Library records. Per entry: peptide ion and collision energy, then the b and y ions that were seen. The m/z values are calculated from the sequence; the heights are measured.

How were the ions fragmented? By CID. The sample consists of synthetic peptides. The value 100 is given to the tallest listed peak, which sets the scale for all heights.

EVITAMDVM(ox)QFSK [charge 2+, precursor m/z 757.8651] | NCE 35
229.118|7.1 b2
234.145|8.7 y2
342.202|10.5 b3
378.191|0.5 y6²⁺
381.213|25.5 y3
443.250|6.4 b4
501.225|4.8 y8²⁺
509.272|32.2 y4
514.287|13.9 b5
536.744|4.0 y9²⁺
587.268|34.6 y10²⁺
643.810|100.0 y11²⁺
645.328|50.0 b6
656.307|24.8 y5
693.344|11.6 y12²⁺
760.355|1.0 b7
859.423|6.9 b8
870.403|41.5 y7
1001.443|91.0 y8
1006.458|21.7 b9
1072.480|50.3 y9
1134.517|14.8 b10
1173.528|78.0 y10
1281.585|19.3 b11
1286.612|18.9 y11
1368.617|16.2 b12
1385.680|3.6 y12

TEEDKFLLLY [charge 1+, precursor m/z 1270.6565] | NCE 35
360.140|0.2 b3
408.249|0.1 y3
475.167|1.7 b4
521.333|0.1 y4
603.262|3.8 b5
668.402|0.2 y5
750.330|9.2 b6
796.497|1.8 y6
863.415|19.9 b7
911.524|1.7 y7
976.499|47.6 b8
1040.566|1.7 y8
1089.583|100.0 b9
1169.609|0.2 y9

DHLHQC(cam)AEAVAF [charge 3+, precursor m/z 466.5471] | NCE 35
166.086|12.3 y1
183.592|0.2 b3²⁺
237.123|9.3 y2
252.122|0.1 b4²⁺
253.093|0.3 b2
316.151|0.2 b5²⁺
336.192|0.3 y3
366.177|0.4 b3
396.166|0.6 b6²⁺
407.229|1.0 y4
431.685|1.9 b7²⁺
496.206|1.1 b8²⁺
503.236|0.7 b4
536.271|1.3 y5
573.274|0.7 y10²⁺
581.259|38.9 b10²⁺
607.309|2.1 y6
616.777|100.0 b11²⁺
631.295|0.4 b5
641.803|0.6 y11²⁺
767.339|0.9 y7
791.325|0.1 b6
862.362|0.1 b7
895.398|0.1 y8
991.405|0.1 b8
1062.442|0.1 b9

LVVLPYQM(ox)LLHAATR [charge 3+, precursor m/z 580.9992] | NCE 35
175.119|0.2 y1
213.160|7.3 b2
276.167|0.1 y2
278.154|0.1 y5²⁺
312.228|8.9 b3
334.696|0.1 y6²⁺
347.204|0.1 y3
391.238|0.1 y7²⁺
418.241|0.4 y4
425.312|7.0 b4
464.755|0.1 y8²⁺
522.365|0.2 b5
528.785|0.4 y9²⁺
555.300|0.6 y5
610.316|1.2 y10²⁺
658.843|70.2 y11²⁺
662.378|0.1 b11²⁺
668.384|0.1 y6
685.428|0.1 b6
715.385|31.3 y12²⁺
764.919|100.0 y13²⁺
813.487|0.3 b7
814.453|2.2 y14²⁺
928.503|0.1 y8
960.522|0.1 b8
1056.562|0.1 y9
1073.606|0.1 b9
1186.690|0.1 b10
1316.678|0.1 y11

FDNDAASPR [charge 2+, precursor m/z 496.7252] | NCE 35
175.119|6.9 y1
251.143|0.1 y5²⁺
263.103|39.0 b2
272.172|47.6 y2
308.656|0.6 y6²⁺
359.204|100.0 y3
365.678|6.0 y7²⁺
377.146|10.5 b3
423.191|1.0 y8²⁺
430.241|86.7 y4
492.173|1.0 b4
501.278|9.4 y5
563.210|24.6 b5
616.305|27.7 y6
634.247|25.3 b6
721.279|8.4 b7
730.348|70.1 y7
818.332|2.3 b8
845.375|10.8 y8